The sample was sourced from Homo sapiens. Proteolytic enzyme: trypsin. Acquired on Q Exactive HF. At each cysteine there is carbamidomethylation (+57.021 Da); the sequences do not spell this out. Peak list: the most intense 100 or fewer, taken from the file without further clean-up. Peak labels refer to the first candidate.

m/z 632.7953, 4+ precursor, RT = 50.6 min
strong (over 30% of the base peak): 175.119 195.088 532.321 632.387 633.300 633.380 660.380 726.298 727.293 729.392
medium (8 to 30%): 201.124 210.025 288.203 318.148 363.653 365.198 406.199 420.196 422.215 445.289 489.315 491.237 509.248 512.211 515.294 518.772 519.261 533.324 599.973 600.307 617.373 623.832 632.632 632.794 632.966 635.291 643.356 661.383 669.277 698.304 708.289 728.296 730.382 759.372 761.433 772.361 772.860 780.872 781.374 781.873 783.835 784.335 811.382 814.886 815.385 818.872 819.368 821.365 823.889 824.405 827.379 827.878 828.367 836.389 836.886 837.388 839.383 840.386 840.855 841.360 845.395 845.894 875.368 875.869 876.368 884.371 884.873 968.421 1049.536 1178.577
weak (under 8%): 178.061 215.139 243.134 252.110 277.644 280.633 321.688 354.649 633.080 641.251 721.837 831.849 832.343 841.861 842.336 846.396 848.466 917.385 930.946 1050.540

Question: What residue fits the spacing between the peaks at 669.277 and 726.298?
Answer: The residue matching the gap of 57.021 is glycine (G), residue mass 57.021.

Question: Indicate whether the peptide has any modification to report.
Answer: Reportable modification: yes; citrullination on R22.

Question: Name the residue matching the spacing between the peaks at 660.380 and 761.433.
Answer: The residue mass of threonine (T) is 101.048, which matches the gap of 101.053.

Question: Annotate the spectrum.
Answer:
mz,ion
175.12,y1
288.20,y2
445.29,y3
532.32,y4
660.38,y5
761.43,y6
848.47,y7
1049.54,y9
1178.58,y10
780.87,y14++
845.40,y15++
195.09,b2
252.11,b3
422.22,b5
509.25,b6
669.28,b7
726.30,b8
363.65,b8++
839.38,b9
420.20,b9++
968.42,b10
783.84,b16++
840.86,b17++
884.37,b18++
515.29,y4-NH3
643.36,y5-NH3
321.69,y5-H2O++
721.84,y13-NH3++
772.36,y14-NH3++
836.39,y15-H2O++
836.89,y15-NH3++
491.24,b6-H2O
708.29,b8-H2O
354.65,b8-H2O++
821.37,b9-H2O
831.85,b17-H2O++
875.37,b18-H2O++
698.30,a8
632.79,precursor++++
201.12,int LS
215.14,int LE-CO
243.13,int LE
533.32,y4 iso1
661.38,y5 iso1
772.86,y14-NH3++ iso1
781.37,y14++ iso1
781.87,y14++ iso2
784.34,b16++ iso1
832.34,b17-H2O++ iso1
837.39,y15-NH3++ iso1
840.39,b9 iso1
841.36,b17++ iso1
841.86,b17++ iso2
845.89,y15++ iso1
846.40,y15++ iso2
875.87,b18-H2O++ iso1
876.37,b18-H2O++ iso2
884.87,b18++ iso1
1050.54,y9 iso1

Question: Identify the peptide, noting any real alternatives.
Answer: GHGGLSCGLETSGHESNSTQSR[Deamidated]IR, 0.90

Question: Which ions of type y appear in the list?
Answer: y1, y2, y3, y4, y5, y6, y7, y9, y10, y14 and y15.

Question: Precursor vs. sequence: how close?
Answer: The computed m/z is 632.7940; the error is therefore +2.0 ppm.

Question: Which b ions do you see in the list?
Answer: b2, b3, b5, b6, b7, b8, b9, b10, b16, b17 and b18.